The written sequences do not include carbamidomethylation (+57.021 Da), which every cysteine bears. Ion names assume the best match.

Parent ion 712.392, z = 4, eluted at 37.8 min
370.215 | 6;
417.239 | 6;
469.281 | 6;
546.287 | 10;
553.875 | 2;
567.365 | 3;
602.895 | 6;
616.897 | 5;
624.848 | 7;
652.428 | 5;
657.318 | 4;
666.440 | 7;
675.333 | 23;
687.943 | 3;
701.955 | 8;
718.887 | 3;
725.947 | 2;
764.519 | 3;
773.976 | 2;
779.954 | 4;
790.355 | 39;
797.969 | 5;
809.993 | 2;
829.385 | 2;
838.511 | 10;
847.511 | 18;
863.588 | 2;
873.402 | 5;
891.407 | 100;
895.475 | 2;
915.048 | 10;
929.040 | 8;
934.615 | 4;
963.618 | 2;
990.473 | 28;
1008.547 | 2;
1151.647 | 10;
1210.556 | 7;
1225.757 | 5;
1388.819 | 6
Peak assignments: {"417.239": "y3", "546.287": "y4", "675.333": "y5", "790.355": "y6", "891.407": "y7", "990.473": "y8", "1210.556": "y10", "370.215": "b3", "469.281": "b4", "963.618": "b8", "567.365": "b10++", "616.897": "b11++", "666.440": "b12++", "701.955": "b13++", "847.511": "b16++", "929.040": "b17++", "657.318": "y5-H2O", "873.402": "y7-H2O", "809.993": "b15-H2O++", "838.511": "b16-H2O++"}
Peptide call: IQQVPRKIVAVVAFSGYVTDEEIER
Certainty: secure
Competing matches: none
Molecular formula: C128H208N34O39 | Matched intensity: 78% | Backbone bonds with an ion: 15 of 24 | Species: Arabidopsis thaliana | Observed mass: 2845.539 Da | Order not fixed by the main ion series: I1-Q3, P5-I8, V9-A10, F14-S15, I23-R25

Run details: Organism: Arabidopsis thaliana. Recorded for this sample: strain: Col-0; time: 2.5 weeks growth; medium: soil, 16 hour photoperiod. Enzyme: trypsin. The spectra were recorded on Q Exactive.